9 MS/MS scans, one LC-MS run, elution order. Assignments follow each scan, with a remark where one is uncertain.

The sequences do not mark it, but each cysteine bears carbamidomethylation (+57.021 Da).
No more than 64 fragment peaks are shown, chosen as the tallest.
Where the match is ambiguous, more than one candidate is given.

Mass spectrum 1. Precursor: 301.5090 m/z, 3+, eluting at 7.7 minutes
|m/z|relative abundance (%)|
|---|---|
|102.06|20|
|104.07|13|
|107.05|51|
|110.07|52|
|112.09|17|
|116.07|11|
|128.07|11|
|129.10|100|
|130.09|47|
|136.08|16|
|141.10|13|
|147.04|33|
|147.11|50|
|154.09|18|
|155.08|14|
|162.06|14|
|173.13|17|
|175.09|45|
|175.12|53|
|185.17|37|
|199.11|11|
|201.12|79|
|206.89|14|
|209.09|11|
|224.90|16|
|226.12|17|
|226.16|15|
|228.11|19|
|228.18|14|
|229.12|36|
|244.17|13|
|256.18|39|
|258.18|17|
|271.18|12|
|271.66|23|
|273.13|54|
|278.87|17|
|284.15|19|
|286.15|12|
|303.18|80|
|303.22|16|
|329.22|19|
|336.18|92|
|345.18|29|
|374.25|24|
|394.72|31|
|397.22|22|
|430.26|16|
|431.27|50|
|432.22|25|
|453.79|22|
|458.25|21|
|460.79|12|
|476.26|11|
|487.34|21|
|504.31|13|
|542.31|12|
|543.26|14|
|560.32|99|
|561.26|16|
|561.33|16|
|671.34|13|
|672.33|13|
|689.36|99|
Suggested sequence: IVEEQRK via the M+1 peak (very strong)
Theoretical neutral mass: 900.5029 Da
Share of listed intensity explained: 40%
Bond coverage: 6 of 6
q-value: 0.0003
Ion assignments: y1 at 147.11, y2 at 303.22, y3 at 431.27, y4 at 560.32, y5 at 689.36, y5^2 at 345.18, y6^2 at 394.72, y1-H2O at 129.10, y1-NH3 at 130.09, y4-H2O at 542.31, y4-H2O^2 at 271.66, y5-H2O at 671.34, y5-NH3 at 672.33, y5-H2O^2 at 336.18, a2 at 185.17, E immonium at 102.06, R-NH3 immonium at 112.09

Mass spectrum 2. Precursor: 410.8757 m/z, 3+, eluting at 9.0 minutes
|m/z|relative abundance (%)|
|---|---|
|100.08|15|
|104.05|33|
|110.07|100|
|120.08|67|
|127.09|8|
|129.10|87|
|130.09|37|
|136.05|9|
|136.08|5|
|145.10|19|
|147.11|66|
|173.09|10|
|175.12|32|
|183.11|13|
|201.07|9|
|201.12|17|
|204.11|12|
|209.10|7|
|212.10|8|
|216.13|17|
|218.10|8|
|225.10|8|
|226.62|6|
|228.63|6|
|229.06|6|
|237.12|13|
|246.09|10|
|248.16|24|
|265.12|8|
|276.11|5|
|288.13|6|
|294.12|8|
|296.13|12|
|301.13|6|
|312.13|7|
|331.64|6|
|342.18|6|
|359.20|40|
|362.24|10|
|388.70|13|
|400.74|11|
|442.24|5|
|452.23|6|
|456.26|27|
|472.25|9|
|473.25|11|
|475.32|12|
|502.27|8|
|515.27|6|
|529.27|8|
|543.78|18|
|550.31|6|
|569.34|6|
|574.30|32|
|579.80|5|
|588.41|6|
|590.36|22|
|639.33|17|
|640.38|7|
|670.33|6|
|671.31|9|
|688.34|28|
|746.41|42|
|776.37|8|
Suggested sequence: HYHH[Oxidation]ALPPSR (very weak); alternatively HYH[Oxidation]HALPPSR (very weak); alternatively H[Oxidation]YHHALPPSR (very weak)
Ion assignments (top candidate): y1 at 175.12, y3 at 359.20, y4 at 456.26, y4^2 at 228.63, y5 at 569.34, y6 at 640.38, b2 at 301.13, b4^2 at 296.13, b5^2 at 331.64, y3-NH3 at 342.18, H immonium at 110.07, Y immonium at 136.08

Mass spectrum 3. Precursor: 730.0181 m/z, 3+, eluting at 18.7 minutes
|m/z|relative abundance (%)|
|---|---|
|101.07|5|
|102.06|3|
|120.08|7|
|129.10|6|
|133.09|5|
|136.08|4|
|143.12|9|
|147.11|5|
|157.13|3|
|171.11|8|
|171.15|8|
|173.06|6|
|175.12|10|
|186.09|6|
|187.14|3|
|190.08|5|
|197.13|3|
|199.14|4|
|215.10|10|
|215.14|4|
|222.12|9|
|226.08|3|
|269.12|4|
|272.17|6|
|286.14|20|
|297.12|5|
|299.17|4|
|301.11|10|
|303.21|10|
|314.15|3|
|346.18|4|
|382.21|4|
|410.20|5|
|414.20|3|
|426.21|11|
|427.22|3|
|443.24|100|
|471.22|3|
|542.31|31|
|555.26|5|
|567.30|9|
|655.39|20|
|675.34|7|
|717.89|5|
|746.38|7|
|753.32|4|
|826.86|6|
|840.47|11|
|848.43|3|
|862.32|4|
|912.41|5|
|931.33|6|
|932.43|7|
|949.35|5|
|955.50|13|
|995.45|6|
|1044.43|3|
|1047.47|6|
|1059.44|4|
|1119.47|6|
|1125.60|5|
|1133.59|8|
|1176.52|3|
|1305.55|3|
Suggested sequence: ITENCEDSIGIDGQLVPGNR via the M+1 peak (very strong)
Theoretical neutral mass: 2186.0274 Da
Share of listed intensity explained: 62%
Bond coverage: 12 of 19
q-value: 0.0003
Source protein: Rho GTPase-activating protein 36 (ARHGAP36, Q6ZRI8)
Ion assignments: y1 at 175.12, y3 at 346.18, y4 at 443.24, y4^2 at 222.12, y5 at 542.31, y6 at 655.39, y8 at 840.47, y9 at 955.50, y11 at 1125.60, b2 at 215.14, b7 at 862.32, b8 at 949.35, b10 at 1119.47, y4-NH3 at 426.21, b2-H2O at 197.13, b9-H2O at 1044.43, a2 at 187.14, IG-CO internal at 143.12, IG internal at 171.11, DG internal at 173.06, GQ internal at 186.09, PGN internal at 269.12, GID internal at 286.14, GQL internal at 299.17, DGQ internal at 301.11, IDGQ internal at 414.20, Q immonium at 101.07, E immonium at 102.06

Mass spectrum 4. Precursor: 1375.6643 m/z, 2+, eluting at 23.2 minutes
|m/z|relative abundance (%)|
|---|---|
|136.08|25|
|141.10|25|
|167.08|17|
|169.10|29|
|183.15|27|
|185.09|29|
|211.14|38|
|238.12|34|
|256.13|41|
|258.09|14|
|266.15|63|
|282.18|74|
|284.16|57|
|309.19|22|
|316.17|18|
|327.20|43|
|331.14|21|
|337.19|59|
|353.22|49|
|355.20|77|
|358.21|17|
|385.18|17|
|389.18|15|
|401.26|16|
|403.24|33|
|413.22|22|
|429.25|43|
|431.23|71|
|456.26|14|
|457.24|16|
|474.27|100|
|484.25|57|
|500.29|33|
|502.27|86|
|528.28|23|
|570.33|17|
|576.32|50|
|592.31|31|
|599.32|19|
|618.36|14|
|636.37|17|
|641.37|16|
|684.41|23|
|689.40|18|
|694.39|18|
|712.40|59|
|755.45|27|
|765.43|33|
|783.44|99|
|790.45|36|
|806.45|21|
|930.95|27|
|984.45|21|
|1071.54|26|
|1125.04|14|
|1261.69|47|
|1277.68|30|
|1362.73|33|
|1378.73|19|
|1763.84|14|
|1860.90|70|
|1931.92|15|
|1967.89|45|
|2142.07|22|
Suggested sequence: APSVFPLAP[Oxidation]CCGDTPSSTVTLGCLVK (very weak); alternatively APSVFPLAPCCGDTP[Oxidation]SSTVTLGCLVK (very weak)
Ion assignments (top candidate): y5 at 576.32, y6 at 689.40, y7 at 790.45, y12 at 1261.69, y13 at 1362.73, y18 at 1967.89, y18^2 at 984.45, y21^2 at 1125.04, b2 at 169.10, b3 at 256.13, b4 at 355.20, b5 at 502.27, b6 at 599.32, b7 at 712.40, b8 at 783.44, b3-H2O at 238.12, b4-H2O at 337.19, b5-H2O at 484.25, b7-H2O at 694.39, b8-H2O at 765.43, a2 at 141.10, a4 at 327.20, a5 at 474.27, a7 at 684.41, a8 at 755.45, PS-H2O internal at 167.08, PL-CO internal at 183.15, PS internal at 185.09, PL internal at 211.14, PSV-H2O internal at 266.15, PLA internal at 282.18, PSV internal at 284.16, LGC internal at 331.14, FPL internal at 358.21, FPLA internal at 429.25, PSVF internal at 431.23, PSVFPL internal at 641.37

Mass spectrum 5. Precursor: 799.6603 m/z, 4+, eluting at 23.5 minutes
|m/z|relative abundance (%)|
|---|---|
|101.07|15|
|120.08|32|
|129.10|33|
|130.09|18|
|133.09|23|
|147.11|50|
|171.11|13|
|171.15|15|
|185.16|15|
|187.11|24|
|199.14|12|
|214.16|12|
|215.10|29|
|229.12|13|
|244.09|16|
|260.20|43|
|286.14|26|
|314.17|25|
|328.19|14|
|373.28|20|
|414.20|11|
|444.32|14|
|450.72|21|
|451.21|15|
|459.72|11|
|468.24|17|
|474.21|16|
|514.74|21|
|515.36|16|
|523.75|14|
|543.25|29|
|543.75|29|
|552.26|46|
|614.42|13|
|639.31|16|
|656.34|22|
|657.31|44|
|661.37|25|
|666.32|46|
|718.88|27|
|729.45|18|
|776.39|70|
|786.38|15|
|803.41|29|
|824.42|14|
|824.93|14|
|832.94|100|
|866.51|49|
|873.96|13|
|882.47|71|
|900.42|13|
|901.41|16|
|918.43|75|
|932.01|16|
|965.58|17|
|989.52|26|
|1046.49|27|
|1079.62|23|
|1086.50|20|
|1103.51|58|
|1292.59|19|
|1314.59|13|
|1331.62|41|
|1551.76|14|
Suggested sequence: QLREEFDQGLDVVLDDNQNVHDVAALLK via the M+2 peak (very strong)
Theoretical neutral mass: 3192.6051 Da
Share of listed intensity explained: 93%
Bond coverage: 22 of 27
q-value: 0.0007
Source protein: Rho GTPase-activating protein 36 (ARHGAP36, Q6ZRI8)
Ion assignments: y1 at 147.11, y2 at 260.20, y3 at 373.28, y4 at 444.32, y5 at 515.36, y6 at 614.42, y7 at 729.45, y8 at 866.51, y9 at 965.58, y10 at 1079.62, y12^2 at 661.37, y13^2 at 718.88, y14^2 at 776.39, y15^2 at 832.94, y16^2 at 882.47, y17^2 at 932.01, y18^2 at 989.52, b5 at 656.34, b6 at 803.41, b7 at 918.43, b7^2 at 459.72, b8 at 1046.49, b8^2 at 523.75, b9 at 1103.51, b9^2 at 552.26, b11 at 1331.62, b11^2 at 666.32, y1-H2O at 129.10, y1-NH3 at 130.09, y15-NH3^2 at 824.42, y16-NH3^2 at 873.96, b5-NH3 at 639.31, b6-NH3 at 786.38, b7-H2O at 900.42, b7-NH3 at 901.41, b7-H2O^2 at 450.72, b7-NH3^2 at 451.21, b8-H2O^2 at 514.74, b9-NH3 at 1086.50, b9-H2O^2 at 543.25, b9-NH3^2 at 543.75, b11-NH3 at 1314.59, b11-H2O^2 at 657.31, a1 at 101.07, a2 at 214.16, GL internal at 171.11, VV-CO internal at 171.15, DV-CO internal at 187.11, VV internal at 199.14, DV internal at 215.10, LD internal at 229.12, DQ internal at 244.09, GLD internal at 286.14, DVV internal at 314.17, LDV internal at 328.19, DQGL internal at 414.20, F immonium at 120.08

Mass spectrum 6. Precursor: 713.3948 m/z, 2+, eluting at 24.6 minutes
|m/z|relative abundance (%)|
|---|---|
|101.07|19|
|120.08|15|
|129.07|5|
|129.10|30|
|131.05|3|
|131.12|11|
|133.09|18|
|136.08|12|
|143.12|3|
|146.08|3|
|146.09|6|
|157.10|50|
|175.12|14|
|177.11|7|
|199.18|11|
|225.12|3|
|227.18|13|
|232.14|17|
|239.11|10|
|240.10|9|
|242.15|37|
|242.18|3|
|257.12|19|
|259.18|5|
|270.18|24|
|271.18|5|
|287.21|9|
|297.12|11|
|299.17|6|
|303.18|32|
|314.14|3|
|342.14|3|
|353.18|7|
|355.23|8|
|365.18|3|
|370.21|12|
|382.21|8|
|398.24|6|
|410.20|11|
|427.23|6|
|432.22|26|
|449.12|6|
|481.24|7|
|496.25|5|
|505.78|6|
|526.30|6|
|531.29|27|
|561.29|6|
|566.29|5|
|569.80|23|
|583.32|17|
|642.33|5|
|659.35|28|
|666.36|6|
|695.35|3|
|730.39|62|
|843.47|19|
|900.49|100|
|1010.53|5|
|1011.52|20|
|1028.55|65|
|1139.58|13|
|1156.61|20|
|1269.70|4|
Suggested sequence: [Carbamyl]-LLQQGLAQVEAGR (strong)
Theoretical neutral mass: 1424.7736 Da
Share of listed intensity explained: 76%
Bond coverage: 12 of 12
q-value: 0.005
Ion assignments: y1 at 175.12, y2 at 232.14, y3 at 303.18, y4 at 432.22, y5 at 531.29, y6 at 659.35, y7 at 730.39, y8 at 843.47, y9 at 900.49, y10 at 1028.55, y11 at 1156.61, y12 at 1269.70, b1 at 157.10, b2 at 270.18, b3 at 398.24, b4 at 526.30, b5 at 583.32, y6-NH3 at 642.33, y10-H2O at 1010.53, y10-NH3 at 1011.52, y10-H2O^2 at 505.78, y11-NH3 at 1139.58, y11-H2O^2 at 569.80, b5-NH3 at 566.29, a1 at 129.10, AG internal at 129.07, LQ internal at 242.15, QQ internal at 257.12, QGL internal at 299.17, QQG internal at 314.14, LQQ internal at 370.21, LQQG internal at 427.23, Q immonium at 101.07

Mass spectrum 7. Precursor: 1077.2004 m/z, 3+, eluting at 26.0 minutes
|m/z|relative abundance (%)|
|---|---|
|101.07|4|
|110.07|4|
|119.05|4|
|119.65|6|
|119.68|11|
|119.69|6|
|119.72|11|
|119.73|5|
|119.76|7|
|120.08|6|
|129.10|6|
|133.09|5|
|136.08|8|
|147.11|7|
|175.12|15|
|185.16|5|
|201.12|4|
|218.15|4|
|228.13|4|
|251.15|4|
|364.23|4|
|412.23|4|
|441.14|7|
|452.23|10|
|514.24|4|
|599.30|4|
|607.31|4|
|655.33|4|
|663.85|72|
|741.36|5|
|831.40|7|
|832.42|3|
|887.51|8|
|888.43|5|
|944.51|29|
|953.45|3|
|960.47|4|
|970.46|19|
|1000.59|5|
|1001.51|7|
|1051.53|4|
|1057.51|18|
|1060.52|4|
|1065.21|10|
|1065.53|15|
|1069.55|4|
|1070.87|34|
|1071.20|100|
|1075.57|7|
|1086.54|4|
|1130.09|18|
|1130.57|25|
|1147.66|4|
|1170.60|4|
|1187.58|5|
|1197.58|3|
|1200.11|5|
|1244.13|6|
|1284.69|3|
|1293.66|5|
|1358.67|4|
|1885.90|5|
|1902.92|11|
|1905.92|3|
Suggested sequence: QNRDEVLDNLLAFVCDIRPEIHENYR via the M+1 peak (very strong)
Theoretical neutral mass: 3227.5782 Da
Share of listed intensity explained: 60%
Bond coverage: 13 of 25
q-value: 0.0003
Ion assignments: y1 at 175.12, y3 at 452.23, y6 at 831.40, y7 at 960.47, y8 at 1057.51, y9^2 at 607.31, y10^2 at 663.85, y18^2 at 1130.09, y19^2 at 1187.58, y20^2 at 1244.13, y21^2 at 1293.66, b4 at 514.24, b8 at 970.46, b10 at 1197.58, b10^2 at 599.30, b16 at 1902.92, b18^2 at 1086.54, y10-NH3^2 at 655.33, b8-NH3 at 953.45, b16-NH3 at 1885.90, a1 at 101.07, p-H2O^3 at 1070.87, p-NH3^3 at 1071.20, NL internal at 228.13, IH internal at 251.15, H immonium at 110.07, F immonium at 120.08, Y immonium at 136.08

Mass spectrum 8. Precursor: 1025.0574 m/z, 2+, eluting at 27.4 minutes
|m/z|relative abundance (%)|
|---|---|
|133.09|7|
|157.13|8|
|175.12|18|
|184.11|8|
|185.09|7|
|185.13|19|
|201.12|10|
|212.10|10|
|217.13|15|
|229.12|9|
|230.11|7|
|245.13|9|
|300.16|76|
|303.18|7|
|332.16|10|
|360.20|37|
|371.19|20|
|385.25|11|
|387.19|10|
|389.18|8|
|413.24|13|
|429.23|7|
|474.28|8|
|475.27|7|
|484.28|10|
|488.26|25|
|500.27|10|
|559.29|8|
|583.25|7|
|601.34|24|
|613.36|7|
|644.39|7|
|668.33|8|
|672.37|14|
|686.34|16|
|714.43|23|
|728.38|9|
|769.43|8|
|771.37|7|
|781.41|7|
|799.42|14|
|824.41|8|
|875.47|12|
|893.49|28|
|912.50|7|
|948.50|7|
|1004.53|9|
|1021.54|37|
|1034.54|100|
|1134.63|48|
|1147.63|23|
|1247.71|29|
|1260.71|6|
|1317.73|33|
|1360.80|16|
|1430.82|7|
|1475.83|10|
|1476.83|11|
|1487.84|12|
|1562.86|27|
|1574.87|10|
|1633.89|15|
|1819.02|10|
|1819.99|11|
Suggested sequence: QTPFSGLGLIPIYWSNVR via the M+1 peak (very strong)
Theoretical neutral mass: 2047.0891 Da
Share of listed intensity explained: 27%
Bond coverage: 11 of 17
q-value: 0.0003
Source protein: Neurotrypsin (PRSS12, P56730)
Ion assignments: y1 at 175.12, y4 at 475.27, y6 at 824.41, y8 at 1034.54, y9 at 1147.63, y10 at 1260.71, y11 at 1317.73, y12 at 1430.82, y13 at 1487.84, y14 at 1574.87, b2 at 230.11, b2-H2O at 212.10, b8-NH3 at 771.37, PFS internal at 332.16, PFSG internal at 389.18, PFSGLG internal at 559.29

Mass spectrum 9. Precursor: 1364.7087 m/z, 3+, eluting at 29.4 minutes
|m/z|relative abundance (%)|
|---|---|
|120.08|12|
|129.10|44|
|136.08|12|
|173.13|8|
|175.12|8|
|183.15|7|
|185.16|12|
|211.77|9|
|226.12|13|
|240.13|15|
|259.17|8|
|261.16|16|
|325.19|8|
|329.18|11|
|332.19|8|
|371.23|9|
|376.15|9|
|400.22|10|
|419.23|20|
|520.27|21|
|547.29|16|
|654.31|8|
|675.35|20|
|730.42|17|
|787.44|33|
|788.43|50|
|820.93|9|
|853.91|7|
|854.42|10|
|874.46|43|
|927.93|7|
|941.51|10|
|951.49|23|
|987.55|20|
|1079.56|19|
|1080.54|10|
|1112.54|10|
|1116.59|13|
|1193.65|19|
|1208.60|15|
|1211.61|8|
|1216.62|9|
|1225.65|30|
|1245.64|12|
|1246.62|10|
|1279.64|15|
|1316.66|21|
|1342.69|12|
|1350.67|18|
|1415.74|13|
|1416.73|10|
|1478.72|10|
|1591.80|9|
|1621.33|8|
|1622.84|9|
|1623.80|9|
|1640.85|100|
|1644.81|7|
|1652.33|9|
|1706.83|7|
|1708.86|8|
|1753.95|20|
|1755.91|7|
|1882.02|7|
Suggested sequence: KAEAFQLYQEAAQLDM[Oxidation]LLEKLPQVAEEISGPLTSANK via the M+2 peak (very strong)
Theoretical neutral mass: 4089.0980 Da
Share of listed intensity explained: 81%
Bond coverage: 28 of 36
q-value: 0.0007
Source protein: Flotillin-1 (FLOT1, O75955)
Ion assignments: y2 at 261.16, y3 at 332.19, y4 at 419.23, y5 at 520.27, y7 at 730.42, y8 at 787.44, y9 at 874.46, y10 at 987.55, y11 at 1116.59, y12 at 1245.64, y13 at 1316.66, y14 at 1415.74, y16 at 1640.85, y16^2 at 820.93, y17 at 1753.95, y18 at 1882.02, y18^2 at 941.51, b3 at 329.18, b4 at 400.22, b5 at 547.29, b6 at 675.35, b7 at 788.43, b8 at 951.49, b9 at 1079.56, b10 at 1208.60, b11 at 1279.64, b12 at 1350.67, b13 at 1478.72, b14 at 1591.80, b15 at 1706.83, b15^2 at 853.91, b21^2 at 1225.65, b29^2 at 1652.33, y1-H2O at 129.10, y16-H2O at 1622.84, y16-NH3 at 1623.80, b21-H2O^2 at 1216.62, PQ internal at 226.12, PQV internal at 325.19, LEK internal at 371.23, LDM[Oxidation] internal at 376.15, PQVAEE internal at 654.31, F immonium at 120.08, Y immonium at 136.08, b15^2+i at 854.42

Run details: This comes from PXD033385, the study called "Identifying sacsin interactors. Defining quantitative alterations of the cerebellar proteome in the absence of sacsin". Species listed for the study: Homo sapiens and Mus musculus. Cleaved with trypsin. The experiment used HCD for fragmentation.